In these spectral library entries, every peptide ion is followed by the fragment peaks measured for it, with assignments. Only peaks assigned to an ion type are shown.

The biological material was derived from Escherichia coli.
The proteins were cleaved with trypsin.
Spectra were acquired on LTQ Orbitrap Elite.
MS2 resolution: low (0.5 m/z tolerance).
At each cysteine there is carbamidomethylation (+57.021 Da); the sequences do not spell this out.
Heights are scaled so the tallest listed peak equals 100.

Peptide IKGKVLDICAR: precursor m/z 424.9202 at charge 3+
516.32 (100) y9++
580.23 (44) y10++
377.66 (25) b7++
406.18 (16) y3+
514.21 (15) b9++
387.29 (12) y10+++
519.39 (11) y4+
747.34 (6) y6+
634.12 (5) y5+
754.40 (5) b7+
242.07 (4) b2+
320.40 (4) b6++
639.32 (4) b6+
748.27 (3) y6+ iso1
Certainty: 99%

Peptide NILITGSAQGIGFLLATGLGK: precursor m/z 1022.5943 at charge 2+
1274.65 (100) y13+
976.59 (99) y10+
1089.51 (89) y11+
1125.69 (89) b12+
753.19 (82) b8-NH3+
1272.65 (81) b13+
772.47 (69) y8+
1345.85 (56) y14+
1841.17 (49) b19+
1367.85 (42) b14-H2O+
977.49 (42) y10+ iso1
546.47 (40) y6+
659.50 (35) y7+
754.35 (33) b8-NH3+ iso1
1275.85 (30) y13+ iso1
937.41 (28) b10-H2O+
898.31 (25) b9+
1051.65 (24) b11-NH3+
374.02 (20) y4+
475.39 (16) y5+
1090.58 (13) y11+ iso1
Certainty: 99%

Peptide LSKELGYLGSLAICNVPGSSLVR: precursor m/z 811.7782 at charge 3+
715.42 (100) y7+
716.49 (39) y7+ iso1
972.00 (22) b19-NH3++ or b19-H2O++
791.50 (22) b7+
928.45 (16) y9+
1088.33 (15) y10+
561.17 (13) y5+
851.40 (11) b16-NH3++ or b16-H2O++
929.54 (10) y9+ iso1
1201.83 (10) y11+
673.71 (10) b13++
358.33 (9) y7++
859.93 (8) b16++
1232.79 (7) b12+
618.33 (6) y6+
329.33 (6) b3+
932.01 (4) y18++
1030.52 (4) b10-H2O+
Certainty: 99%